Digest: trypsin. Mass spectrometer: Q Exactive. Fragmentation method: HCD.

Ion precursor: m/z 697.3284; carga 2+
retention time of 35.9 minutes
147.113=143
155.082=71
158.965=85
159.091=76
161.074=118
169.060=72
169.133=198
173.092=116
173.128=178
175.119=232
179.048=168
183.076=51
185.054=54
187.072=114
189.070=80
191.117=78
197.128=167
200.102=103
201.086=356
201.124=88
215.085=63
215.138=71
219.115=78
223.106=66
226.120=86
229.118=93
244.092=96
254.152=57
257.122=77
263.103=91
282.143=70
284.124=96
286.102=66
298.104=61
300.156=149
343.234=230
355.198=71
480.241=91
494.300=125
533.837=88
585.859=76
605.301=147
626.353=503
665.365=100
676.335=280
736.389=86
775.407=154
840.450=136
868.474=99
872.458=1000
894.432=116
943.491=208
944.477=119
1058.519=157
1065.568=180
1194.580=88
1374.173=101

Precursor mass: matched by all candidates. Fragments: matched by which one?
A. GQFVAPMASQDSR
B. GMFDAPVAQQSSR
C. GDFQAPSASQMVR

B

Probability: 0.99
Fragment ions: a(2) (161.074); y(1) (175.119); b(2) (189.070); internal DAP (284.124); y(5) (605.301); y(6) (676.335); y(7) (775.407); y(8) (872.458); y(9) (943.491); y(10) (1058.519)